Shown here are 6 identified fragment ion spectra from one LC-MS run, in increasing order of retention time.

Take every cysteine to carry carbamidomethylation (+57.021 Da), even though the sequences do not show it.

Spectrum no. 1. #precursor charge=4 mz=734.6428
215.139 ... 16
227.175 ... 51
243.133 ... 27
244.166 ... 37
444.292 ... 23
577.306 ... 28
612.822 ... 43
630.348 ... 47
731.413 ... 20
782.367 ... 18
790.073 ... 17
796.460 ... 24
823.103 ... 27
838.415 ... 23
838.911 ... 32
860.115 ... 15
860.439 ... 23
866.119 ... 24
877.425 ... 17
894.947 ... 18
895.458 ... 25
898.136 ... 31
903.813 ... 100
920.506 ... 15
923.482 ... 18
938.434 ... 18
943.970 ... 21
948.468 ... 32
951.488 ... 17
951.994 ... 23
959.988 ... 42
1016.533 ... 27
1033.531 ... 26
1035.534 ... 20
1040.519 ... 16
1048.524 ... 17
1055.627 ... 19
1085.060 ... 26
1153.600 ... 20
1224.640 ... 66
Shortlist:
1) LILEVAQHLGENTVRTIAMDGTEGIVR 90%
PTMs: none; Backbone bonds with an ion: 10 of 26
Peak labels: {"b2": 227.18, "y4": 444.29, "y7": 731.41, "y22+++": 790.07, "y23+++": 823.10, "y24+++": 866.12, "y25+++": 903.81, "y18-NH3++": 951.49, "y18-NH3++ isotope": 951.99, "y18++": 959.99, "y19++": 1016.53, "y10": 1048.52, "y20++": 1085.06}

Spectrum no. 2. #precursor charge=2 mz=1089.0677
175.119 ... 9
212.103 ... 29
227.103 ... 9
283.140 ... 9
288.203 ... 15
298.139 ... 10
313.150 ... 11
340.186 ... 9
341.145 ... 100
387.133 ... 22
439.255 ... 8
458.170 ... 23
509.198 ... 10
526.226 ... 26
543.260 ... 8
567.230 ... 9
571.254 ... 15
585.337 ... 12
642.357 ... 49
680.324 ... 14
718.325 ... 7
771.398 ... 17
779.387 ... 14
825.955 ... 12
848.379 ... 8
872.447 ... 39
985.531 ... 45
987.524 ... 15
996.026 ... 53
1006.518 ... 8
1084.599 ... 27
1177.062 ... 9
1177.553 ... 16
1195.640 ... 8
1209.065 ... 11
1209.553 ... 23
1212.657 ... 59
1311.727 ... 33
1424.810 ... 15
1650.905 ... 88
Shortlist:
1) NAPNEPELVQVLTEGPAEIR as its M+1 isotope 99%
PTMs: none; Backbone bonds with an ion: 14 of 19; Species: Psylliodes chrysocephalus
Peak labels: {"y1": 175.12, "internal-PN": 212.10, "internal-EP": 227.10, "b3": 283.14, "y2": 288.20, "internal-PAE": 298.14, "internal-PEL": 340.19, "internal-PNE": 341.15, "internal-PELV": 439.26, "b5-NH3": 509.20, "b5": 526.23, "y5": 585.34, "y6": 642.36, "internal-PNEPEL": 680.32, "y7": 771.40, "y15++": 825.96, "b8-NH3": 848.38, "y8": 872.45, "y9": 985.53, "y18++": 996.03, "y10": 1084.60, "y11-NH3": 1195.64, "y11": 1212.66, "y12": 1311.73, "y13": 1424.81, "y15": 1650.91}

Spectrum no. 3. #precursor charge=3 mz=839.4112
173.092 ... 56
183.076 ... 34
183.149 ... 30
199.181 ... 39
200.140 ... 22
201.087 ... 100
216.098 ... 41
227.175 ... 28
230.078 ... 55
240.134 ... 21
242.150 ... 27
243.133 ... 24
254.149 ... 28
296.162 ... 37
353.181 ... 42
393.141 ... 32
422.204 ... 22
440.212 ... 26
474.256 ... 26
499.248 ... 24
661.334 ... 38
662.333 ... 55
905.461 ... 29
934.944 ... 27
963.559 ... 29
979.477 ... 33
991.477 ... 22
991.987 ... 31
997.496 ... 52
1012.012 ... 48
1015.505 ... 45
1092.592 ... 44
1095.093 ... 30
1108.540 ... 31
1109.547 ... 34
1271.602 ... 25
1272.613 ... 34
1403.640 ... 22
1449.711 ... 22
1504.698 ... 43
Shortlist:
1) EALGYLEEMCNLEFDDVVLKK as its M+1 isotope 90%
PTMs: only the fixed ones; Backbone bonds with an ion: 5 of 20; Species: Psylliodes chrysocephalus
Peak labels: {"a2": 173.09, "b2-H2O": 183.08, "b2": 201.09, "internal-ALG": 242.15, "b3-H2O": 296.16, "b4-H2O": 353.18, "y15++": 934.94, "y8": 963.56, "y16++": 991.48, "y16++ isotope": 991.99, "y9": 1092.59}

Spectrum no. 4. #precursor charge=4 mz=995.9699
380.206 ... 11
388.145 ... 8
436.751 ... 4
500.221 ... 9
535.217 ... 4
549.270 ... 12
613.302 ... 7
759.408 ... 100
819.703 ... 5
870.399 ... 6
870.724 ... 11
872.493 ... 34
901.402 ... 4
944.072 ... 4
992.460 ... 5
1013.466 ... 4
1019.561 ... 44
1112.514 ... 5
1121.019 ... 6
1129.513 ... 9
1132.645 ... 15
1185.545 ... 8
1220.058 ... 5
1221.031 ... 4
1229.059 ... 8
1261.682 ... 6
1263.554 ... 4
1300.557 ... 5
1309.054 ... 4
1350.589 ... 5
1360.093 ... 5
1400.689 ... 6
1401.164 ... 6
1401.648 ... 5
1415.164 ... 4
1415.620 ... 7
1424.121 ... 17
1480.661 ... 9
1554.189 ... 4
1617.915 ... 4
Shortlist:
1) SGNEFCIALHPGALAHYWTDESCTELFLPICELK as its M+2 isotope 90%
PTMs: only the fixed ones; Backbone bonds with an ion: 14 of 33; Species: Psylliodes chrysocephalus
Peak labels: {"y6++": 380.21, "b4": 388.15, "y7++": 436.75, "internal-PICE": 500.22, "b5": 535.22, "y4": 549.27, "internal-PICEL": 613.30, "y6": 759.41, "b22+++": 819.70, "y7": 872.49, "b9": 992.46, "y8": 1019.56, "b20-NH3++": 1112.51, "b20++": 1121.02, "b10": 1129.51, "y9": 1132.65, "b21++": 1185.55, "b22-H2O++": 1220.06, "b22++": 1229.06, "y10": 1261.68, "b23-NH3++": 1300.56, "b23++": 1309.05, "b24-H2O++": 1350.59, "b25-NH3++": 1415.62, "b25++": 1424.12, "b26++": 1480.66, "b27++": 1554.19}

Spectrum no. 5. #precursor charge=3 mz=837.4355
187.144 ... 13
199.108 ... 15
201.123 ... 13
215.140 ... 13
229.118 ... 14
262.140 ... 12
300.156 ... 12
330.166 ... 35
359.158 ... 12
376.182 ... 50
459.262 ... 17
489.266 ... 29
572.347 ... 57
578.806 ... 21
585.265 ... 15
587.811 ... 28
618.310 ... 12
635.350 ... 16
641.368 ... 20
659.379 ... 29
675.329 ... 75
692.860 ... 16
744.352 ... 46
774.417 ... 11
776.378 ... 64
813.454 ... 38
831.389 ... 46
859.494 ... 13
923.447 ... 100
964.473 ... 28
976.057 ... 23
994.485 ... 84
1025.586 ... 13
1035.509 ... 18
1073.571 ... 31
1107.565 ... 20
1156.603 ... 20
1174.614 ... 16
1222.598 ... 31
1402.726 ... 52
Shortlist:
1) FPTIISPGPYTLDIAFTGEINDK as its M+1 isotope 95%
PTMs: none; Backbone bonds with an ion: 16 of 22; Species: Psylliodes chrysocephalus
Peak labels: {"internal-TI-CO": 187.14, "internal-PT": 199.11, "internal-IS": 201.12, "internal-TI": 215.14, "internal-LD": 229.12, "y2": 262.14, "internal-DIA": 300.16, "internal-TLD": 330.17, "y3-NH3": 359.16, "y3": 376.18, "b4": 459.26, "y4": 489.27, "b5": 572.35, "y5": 618.31, "b6-H2O": 641.37, "b6": 659.38, "y6": 675.33, "y7": 776.38, "b8": 813.45, "y8": 923.45, "y9": 994.49, "b10": 1073.57, "y10": 1107.57, "b11-H2O": 1156.60, "b11": 1174.61, "y11": 1222.60, "b13": 1402.73}

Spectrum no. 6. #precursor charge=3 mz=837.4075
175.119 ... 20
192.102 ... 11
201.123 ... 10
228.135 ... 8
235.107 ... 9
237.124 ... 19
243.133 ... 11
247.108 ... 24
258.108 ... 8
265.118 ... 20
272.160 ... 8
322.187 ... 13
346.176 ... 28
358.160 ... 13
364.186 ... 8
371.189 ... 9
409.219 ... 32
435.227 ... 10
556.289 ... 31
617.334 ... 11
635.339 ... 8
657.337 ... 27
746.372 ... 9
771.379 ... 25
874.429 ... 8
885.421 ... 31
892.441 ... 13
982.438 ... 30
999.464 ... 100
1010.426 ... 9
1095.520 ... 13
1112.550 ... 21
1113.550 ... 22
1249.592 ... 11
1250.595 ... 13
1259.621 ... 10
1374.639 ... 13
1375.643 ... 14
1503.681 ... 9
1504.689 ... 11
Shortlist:
1) YTVASLEQLEDFINNNTFSFR as its M+2 isotope 99%
PTMs: none; Backbone bonds with an ion: 17 of 20; Species: Psylliodes chrysocephalus
Peak labels: {"y1": 175.12, "internal-TV": 201.12, "internal-IN": 228.14, "internal-FS": 235.11, "a2": 237.12, "internal-LE": 243.13, "b2-H2O": 247.11, "internal-EQ": 258.11, "b2": 265.12, "internal-TVA": 272.16, "y2": 322.19, "b3-H2O": 346.18, "internal-LED": 358.16, "b3": 364.19, "y3": 409.22, "b4": 435.23, "y4": 556.29, "b6-H2O": 617.33, "b6": 635.34, "y5": 657.34, "b7-H2O": 746.37, "y6": 771.38, "b8-H2O": 874.43, "y7": 885.42, "b8": 892.44, "y8-NH3": 982.44, "y8": 999.46, "y9-NH3": 1095.52, "y9": 1112.55, "y19-H2O++": 1113.55, "b11": 1249.59, "b11 isotope": 1250.60, "y10": 1259.62, "y11": 1374.64, "y11 isotope": 1375.64, "y12": 1503.68, "y12 isotope": 1504.69}

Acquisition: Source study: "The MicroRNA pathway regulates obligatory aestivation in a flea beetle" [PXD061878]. Taxon: Psylliodes chrysocephalus. Sample details: material: whole body, adult females (pool of 4). Protease for the digest: trypsin. Instrument: Q Exactive; fragmentation: HCD.